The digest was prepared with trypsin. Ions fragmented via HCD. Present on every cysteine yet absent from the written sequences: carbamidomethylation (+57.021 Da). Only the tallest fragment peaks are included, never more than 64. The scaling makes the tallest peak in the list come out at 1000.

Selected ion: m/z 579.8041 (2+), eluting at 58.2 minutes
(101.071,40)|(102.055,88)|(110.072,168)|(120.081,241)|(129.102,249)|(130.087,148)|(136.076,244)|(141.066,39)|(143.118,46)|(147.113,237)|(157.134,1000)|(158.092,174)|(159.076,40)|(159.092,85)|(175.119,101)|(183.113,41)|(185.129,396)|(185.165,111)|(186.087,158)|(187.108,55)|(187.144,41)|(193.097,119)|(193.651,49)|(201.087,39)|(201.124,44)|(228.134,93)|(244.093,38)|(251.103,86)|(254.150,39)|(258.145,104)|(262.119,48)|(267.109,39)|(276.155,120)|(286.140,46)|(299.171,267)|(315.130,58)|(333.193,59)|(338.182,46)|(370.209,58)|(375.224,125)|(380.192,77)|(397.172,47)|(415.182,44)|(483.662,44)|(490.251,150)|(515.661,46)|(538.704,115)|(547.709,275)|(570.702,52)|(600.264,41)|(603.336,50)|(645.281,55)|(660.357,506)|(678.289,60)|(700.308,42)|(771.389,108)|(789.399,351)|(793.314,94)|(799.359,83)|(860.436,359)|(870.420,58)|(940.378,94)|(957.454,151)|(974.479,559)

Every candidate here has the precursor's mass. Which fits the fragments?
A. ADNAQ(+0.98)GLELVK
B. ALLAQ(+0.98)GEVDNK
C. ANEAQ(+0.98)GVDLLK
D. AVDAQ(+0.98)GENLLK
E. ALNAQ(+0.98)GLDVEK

E

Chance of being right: 0.99
Assignments:
* 102.055 = imm. E
* 129.102 = y(1)-H2O
* 130.087 = y(1)-NH3
* 147.113 = y(1)
* 157.134 = a(2)
* 158.092 = int(NA-CO)
* 185.129 = b(2)
* 186.087 = int(NA)
* 201.087 = int(AQ(+0.98))
* 228.134 = int(LN)
* 258.145 = y(2)-H2O
* 276.155 = y(2)
* 286.140 = int(GLD)
* 299.171 = b(3)
* 315.130 = int(NAQ(+0.98))
* 370.209 = b(4)
* 375.224 = y(3)
* 415.182 = int(Q(+0.98)GLD)
* 490.251 = y(4)
* 603.336 = y(5)
* 660.357 = y(6)
* 771.389 = y(7)-H2O
* 789.399 = y(7)
* 860.436 = y(8)
* 957.454 = y(9)-NH3
* 974.479 = y(9)